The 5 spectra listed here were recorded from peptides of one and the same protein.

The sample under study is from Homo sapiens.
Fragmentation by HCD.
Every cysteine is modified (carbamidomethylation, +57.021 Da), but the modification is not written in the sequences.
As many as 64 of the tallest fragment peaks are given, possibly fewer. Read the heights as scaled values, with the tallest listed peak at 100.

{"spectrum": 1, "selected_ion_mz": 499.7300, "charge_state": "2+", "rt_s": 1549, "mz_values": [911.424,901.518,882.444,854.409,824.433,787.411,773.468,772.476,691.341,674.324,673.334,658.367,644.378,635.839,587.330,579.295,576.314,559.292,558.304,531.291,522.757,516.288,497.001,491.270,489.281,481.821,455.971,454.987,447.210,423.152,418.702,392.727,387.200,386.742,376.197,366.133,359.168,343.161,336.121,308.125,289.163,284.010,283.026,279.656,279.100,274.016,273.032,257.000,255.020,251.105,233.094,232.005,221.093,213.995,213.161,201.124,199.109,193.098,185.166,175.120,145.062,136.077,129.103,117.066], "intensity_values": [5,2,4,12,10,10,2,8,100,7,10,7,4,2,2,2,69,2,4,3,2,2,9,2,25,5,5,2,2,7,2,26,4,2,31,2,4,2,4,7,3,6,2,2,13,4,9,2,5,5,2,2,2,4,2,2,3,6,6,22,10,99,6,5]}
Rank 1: SGYDSLSNR
Match confidence: highly likely, 90%
Annotation: 117.066 is a2, 136.077 is immonium Y, 145.062 is b2, 175.120 is y1, 193.098 is int GY-CO, 201.124 is int SL, 221.093 is int GY, 251.105 is int YD-CO, 279.100 is int YD, 279.656 is y5-H2O 2+, 289.163 is y2, 308.125 is b3, 336.121 is int GYD, 359.168 is y3-NH3, 366.133 is int YDS, 376.197 is y3, 418.702 is y7-H2O 2+, 423.152 is b4, 447.210 is y8-H2O 2+, 489.281 is y4, 558.304 is y5-H2O, 559.292 is y5-NH3, 576.314 is y5, 673.334 is y6-H2O, 691.341 is y6, 854.409 is y7, 911.424 is y8

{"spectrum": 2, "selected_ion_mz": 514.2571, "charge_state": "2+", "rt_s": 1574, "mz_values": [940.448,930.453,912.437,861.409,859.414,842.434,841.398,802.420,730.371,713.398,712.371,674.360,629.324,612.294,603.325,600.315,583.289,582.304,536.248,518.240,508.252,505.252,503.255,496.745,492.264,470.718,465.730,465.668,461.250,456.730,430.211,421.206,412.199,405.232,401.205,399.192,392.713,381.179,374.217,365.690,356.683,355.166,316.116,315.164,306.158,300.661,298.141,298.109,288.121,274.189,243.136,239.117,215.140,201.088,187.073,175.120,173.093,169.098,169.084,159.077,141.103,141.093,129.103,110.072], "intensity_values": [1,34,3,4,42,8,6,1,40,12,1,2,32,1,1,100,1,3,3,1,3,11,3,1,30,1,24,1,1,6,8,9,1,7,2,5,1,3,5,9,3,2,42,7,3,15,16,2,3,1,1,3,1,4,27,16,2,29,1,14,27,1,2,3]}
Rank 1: PAETHSMVR
Match confidence: almost certain, 99%
Annotation: 110.072 is immonium H, 141.103 is a2, 169.098 is b2, 173.093 is int AE-CO, 175.120 is y1, 201.088 is int AE, 239.117 is int TH, 274.189 is y2, 298.141 is b3, 306.158 is y5-H2O 2+, 315.164 is y5 2+, 356.683 is y6-H2O 2+, 365.690 is y6 2+, 381.179 is b4-H2O, 399.192 is b4, 405.232 is y3, 421.206 is y7-H2O 2+, 430.211 is y7 2+, 456.730 is y8-H2O 2+, 465.730 is y8 2+, 492.264 is y4, 505.252 is prec-H2O 2+, 508.252 is a5, 518.240 is b5-H2O, 536.248 is b5, 612.294 is y5-NH3, 629.324 is y5, 730.371 is y6, 841.398 is y7-H2O, 859.414 is y7, 912.437 is y8-H2O, 930.453 is y8

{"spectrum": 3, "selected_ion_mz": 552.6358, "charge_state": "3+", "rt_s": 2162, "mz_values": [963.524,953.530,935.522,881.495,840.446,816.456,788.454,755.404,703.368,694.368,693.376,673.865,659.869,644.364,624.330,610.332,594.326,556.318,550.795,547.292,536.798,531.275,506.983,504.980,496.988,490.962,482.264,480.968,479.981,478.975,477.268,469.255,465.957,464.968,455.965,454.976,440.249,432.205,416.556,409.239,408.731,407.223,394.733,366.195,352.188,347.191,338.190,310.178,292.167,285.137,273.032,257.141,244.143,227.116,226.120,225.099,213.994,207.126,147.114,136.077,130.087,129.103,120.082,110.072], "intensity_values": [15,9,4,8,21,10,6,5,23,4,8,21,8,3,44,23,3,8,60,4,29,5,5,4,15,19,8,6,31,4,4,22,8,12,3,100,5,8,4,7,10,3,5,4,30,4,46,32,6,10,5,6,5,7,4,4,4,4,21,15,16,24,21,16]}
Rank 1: SRPQPHIFHFVYK
Match confidence: almost certain, 99%
Annotation: 110.072 is immonium H, 120.082 is immonium F, 129.103 is y1-H2O, 130.087 is y1-NH3, 136.077 is immonium Y, 147.114 is y1, 226.120 is int PQ, 227.116 is b2-NH3, 244.143 is b2, 257.141 is int FH-CO, 285.137 is int FH, 292.167 is y2-H2O, 310.178 is y2, 347.191 is y5 2+, 352.188 is b6 2+, 408.731 is b7 2+, 432.205 is int FHF, 469.255 is b4, 477.268 is y7 2+, 482.264 is b8 2+, 531.275 is int FHFV, 550.795 is b9 2+, 556.318 is y4, 594.326 is y9 2+, 624.330 is b10 2+, 673.865 is b11 2+, 693.376 is y5, 703.368 is b6, 788.454 is a7, 816.456 is b7, 840.446 is y6, 935.522 is a8, 953.530 is y7, 963.524 is b8

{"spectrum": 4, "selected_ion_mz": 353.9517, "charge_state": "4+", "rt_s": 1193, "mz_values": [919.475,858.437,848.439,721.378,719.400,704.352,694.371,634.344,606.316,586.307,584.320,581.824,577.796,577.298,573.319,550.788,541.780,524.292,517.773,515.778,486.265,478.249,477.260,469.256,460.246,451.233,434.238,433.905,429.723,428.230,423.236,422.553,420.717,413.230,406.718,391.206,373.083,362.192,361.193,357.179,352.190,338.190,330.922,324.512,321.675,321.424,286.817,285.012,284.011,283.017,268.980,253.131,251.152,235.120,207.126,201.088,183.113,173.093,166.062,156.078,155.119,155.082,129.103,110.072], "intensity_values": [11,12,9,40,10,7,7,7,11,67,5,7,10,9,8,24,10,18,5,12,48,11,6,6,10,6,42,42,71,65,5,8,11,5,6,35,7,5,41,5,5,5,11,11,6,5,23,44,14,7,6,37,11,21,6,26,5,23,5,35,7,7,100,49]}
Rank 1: IKAELHSRPQPH
Match confidence: almost certain, 99%
Annotation: 110.072 is immonium H, 156.078 is y1, 173.093 is int AE-CO, 201.088 is int AE, 235.120 is y2-H2O, 251.152 is int LH, 253.131 is y2, 286.817 is y7 3+, 324.512 is y8 3+, 352.190 is y6-H2O 2+, 361.193 is y6 2+, 391.206 is y10 3+, 420.717 is y7-H2O 2+, 429.723 is y7 2+, 433.905 is y11 3+, 434.238 is y11 3+ isotope, 451.233 is int AELH, 469.256 is int SRPQ, 477.260 is y8-H2O 2+, 478.249 is y4, 486.265 is y8 2+, 541.780 is y9-H2O 2+, 550.788 is y9 2+, 577.298 is y10-H2O 2+, 577.796 is y10-NH3 2+, 586.307 is y10 2+, 634.344 is y5, 704.352 is y6-NH3, 721.378 is y6, 858.437 is y7

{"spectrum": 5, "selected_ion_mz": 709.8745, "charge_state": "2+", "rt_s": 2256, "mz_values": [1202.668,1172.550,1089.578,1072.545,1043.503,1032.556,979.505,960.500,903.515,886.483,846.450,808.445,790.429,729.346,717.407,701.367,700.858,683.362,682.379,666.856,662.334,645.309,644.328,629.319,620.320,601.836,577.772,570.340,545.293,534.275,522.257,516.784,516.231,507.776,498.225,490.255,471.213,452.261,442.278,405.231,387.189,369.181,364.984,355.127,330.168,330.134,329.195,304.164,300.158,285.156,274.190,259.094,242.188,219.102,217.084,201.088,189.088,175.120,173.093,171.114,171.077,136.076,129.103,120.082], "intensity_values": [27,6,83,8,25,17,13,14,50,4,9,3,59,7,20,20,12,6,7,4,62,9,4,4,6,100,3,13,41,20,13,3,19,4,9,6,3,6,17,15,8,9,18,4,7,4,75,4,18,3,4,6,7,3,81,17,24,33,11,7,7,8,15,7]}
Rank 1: SEIGELKQEMVR
Match confidence: almost certain, 99%
Annotation: 171.114 is int IG, 175.120 is y1, 189.088 is a2, 217.084 is b2, 242.188 is int LK, 274.190 is y2, 300.158 is int EIG, 330.168 is b3, 369.181 is b4-H2O, 387.189 is b4, 405.231 is y3, 452.261 is y7 2+, 498.225 is b5-H2O, 507.776 is y8-H2O 2+, 516.231 is b5, 516.784 is y8 2+, 534.275 is y4, 545.293 is y9 2+, 601.836 is y10 2+, 629.319 is b6, 644.328 is y5-H2O, 645.309 is y5-NH3, 662.334 is y5, 701.367 is prec-NH3 2+, 790.429 is y6, 886.483 is y7-NH3, 903.515 is y7, 1032.556 is y8, 1072.545 is y9-NH3, 1089.578 is y9, 1202.668 is y10

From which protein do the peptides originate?
Ras and Rab interactor 2 (RIN2, Q8WYP3).

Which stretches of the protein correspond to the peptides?
SEIGELKQEMVR (26-37), PAETHSMVR (48-56), SGYDSLSNR (75-83), IKAELHSRPQPH (856-867), SRPQPHIFHFVYK (862-874).

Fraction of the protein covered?
Coverage 5% (49/895 residues).